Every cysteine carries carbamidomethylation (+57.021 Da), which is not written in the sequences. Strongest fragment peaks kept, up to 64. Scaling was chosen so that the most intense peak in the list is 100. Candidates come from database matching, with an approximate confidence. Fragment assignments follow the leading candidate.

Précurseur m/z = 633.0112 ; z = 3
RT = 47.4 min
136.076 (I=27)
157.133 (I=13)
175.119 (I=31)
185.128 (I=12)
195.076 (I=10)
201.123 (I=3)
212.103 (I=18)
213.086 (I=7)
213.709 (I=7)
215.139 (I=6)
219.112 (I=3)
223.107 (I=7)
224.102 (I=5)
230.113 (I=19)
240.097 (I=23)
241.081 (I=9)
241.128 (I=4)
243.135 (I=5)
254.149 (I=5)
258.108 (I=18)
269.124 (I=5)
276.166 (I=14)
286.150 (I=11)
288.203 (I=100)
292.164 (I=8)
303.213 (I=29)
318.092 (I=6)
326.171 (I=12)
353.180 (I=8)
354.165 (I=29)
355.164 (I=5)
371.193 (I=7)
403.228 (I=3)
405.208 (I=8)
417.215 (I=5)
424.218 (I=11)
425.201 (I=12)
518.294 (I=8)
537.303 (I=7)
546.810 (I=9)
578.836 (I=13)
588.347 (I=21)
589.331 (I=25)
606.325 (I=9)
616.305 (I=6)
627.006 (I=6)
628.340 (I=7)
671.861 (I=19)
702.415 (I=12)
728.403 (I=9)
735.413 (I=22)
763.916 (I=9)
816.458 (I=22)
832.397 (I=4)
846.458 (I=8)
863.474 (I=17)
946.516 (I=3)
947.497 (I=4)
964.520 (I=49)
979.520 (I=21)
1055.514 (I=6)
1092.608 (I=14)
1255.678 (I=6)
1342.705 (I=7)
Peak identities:
y2: 288.203
y8: 964.520
y1: 175.119
b3-NH3: 354.165
imm Y: 136.076
b2-H2O: 240.097
y6: 735.413
y5: 588.347
y11++: 671.861
a2: 230.113
b2: 258.108
y7: 863.474
y9: 1092.608
IA-CO internal: 157.133
IA internal: 185.128
b4-NH3: 425.201
b4-H2O: 424.218
y12++: 728.403
y9++: 546.810
y13++: 763.916
b2-NH3: 241.081
YK internal: 292.164
b3-H2O: 353.180
y10++: 628.340
b5-H2O: 537.303
y11: 1342.705
b3: 371.193
EI-CO internal: 215.139
y10: 1255.678
precursor-H2O+++: 627.006
EI internal: 243.135
y8-NH3: 947.497
y8-H2O: 946.516
y3: 403.228
LS internal: 201.123
Rank 1: QEIALSYKTQFGKDLR
Confidence: 99%
Modifications: none
Mass error: +0.7 ppm
Cleavages seen: 13 of 15
Measured neutral mass: 1896.012 Da
Residues whose order the peaks leave open: Q1-E2, G12-K13

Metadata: The sample analysed here came from Dreissena polymorpha. Digestion was done with trypsin. Measurements were performed with Q Exactive HF as the instrument.